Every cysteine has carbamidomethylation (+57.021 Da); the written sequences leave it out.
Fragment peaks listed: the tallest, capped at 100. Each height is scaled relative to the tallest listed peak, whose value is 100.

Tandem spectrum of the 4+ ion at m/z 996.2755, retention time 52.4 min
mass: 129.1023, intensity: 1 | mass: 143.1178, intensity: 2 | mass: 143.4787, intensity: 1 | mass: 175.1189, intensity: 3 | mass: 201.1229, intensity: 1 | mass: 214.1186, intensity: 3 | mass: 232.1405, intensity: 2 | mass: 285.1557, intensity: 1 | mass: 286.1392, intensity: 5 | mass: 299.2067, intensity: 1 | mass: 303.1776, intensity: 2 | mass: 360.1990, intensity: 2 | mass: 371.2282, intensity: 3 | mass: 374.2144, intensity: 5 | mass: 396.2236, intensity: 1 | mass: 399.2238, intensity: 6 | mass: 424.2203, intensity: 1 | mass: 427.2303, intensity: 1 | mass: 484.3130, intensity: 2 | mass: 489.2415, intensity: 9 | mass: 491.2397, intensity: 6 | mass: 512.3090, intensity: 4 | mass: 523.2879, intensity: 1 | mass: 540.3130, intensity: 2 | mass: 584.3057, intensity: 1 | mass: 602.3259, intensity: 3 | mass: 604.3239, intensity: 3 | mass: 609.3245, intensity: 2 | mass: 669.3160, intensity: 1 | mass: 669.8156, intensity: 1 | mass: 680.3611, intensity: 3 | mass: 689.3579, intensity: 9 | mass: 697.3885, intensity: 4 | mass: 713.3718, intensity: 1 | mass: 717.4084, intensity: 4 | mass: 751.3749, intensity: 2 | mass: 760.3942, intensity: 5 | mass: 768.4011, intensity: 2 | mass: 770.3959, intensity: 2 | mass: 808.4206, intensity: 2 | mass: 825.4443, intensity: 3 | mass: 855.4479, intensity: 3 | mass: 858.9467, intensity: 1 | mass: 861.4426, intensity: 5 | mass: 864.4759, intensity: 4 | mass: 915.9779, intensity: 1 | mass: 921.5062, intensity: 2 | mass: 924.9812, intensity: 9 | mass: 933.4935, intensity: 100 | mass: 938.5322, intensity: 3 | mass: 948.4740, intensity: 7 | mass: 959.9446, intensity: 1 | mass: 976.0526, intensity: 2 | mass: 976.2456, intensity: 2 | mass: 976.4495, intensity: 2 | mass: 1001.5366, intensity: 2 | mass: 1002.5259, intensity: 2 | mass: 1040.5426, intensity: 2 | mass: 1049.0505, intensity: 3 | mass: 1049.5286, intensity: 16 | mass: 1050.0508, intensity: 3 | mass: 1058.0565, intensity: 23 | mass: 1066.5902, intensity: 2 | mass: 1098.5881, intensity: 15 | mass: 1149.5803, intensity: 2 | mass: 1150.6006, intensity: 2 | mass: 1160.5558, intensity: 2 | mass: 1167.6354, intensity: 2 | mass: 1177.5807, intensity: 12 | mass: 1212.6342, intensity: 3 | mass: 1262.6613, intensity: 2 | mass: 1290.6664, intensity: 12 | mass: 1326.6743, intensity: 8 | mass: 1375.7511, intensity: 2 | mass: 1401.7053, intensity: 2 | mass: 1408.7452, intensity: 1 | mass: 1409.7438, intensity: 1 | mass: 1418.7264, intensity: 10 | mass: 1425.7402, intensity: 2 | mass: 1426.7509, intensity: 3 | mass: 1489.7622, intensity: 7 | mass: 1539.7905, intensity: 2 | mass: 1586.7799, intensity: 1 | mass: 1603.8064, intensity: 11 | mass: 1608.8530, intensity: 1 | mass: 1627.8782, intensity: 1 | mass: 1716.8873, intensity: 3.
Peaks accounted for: 175.1189 is y1+; 303.1776 is y2+; 374.2144 is y3+; 489.2415 is y4+; 602.3259 is y5+; 689.3579 is y6+; 760.3942 is y7+; 861.4426 is y8+; 948.4740 is y9+; 1049.5286 is y10+; 1177.5807 is y11+; 1290.6664 is y12+; 1418.7264 is y13+; 1489.7622 is y14+; 1603.8064 is y15+; 1716.8873 is y16+; 858.9467 is y16++; 1058.0565 is y20++; 1098.5881 is b31+++; 1160.5558 is y11-NH3+; 1401.7053 is y13-NH3+; 1586.7799 is y15-NH3+; 1049.0505 is y20-H2O++; 201.1229 is int(SI); 286.1392 is int(EVG); 371.2282 is int(DVK[Dimethyl]); 399.2238 is int(LEVG); 427.2303 is int(INAQ)
Candidate: R[Dimethyl]SEADALAQLEVGEDVK[Dimethyl]GIDIINAQLQTSTASIDAQR, probability 75%; or something else, probability 25%

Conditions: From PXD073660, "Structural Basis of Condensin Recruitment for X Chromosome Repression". The sample originates from Caenorhabditis elegans. The study asks how the C. elegans dosage compensation condensin IDC is recruited to the X chromosomes and identifies SDC-3 as an adaptor binding the DPY-27 elbow. Purified recombinant condensin IDC subcomplexes and SDC-3 fragments were cross-linked with BS3 and analysed by cross-linking mass spectrometry to support cryo-EM structural modelling. Recorded for this sample: treatment: BS3 cross-linking; dose: 0.5 mM BS3; extract: in-gel trypsin digest of cross-linked bands. The proteins had been digested by trypsin. These spectra were measured on Orbitrap Ascend.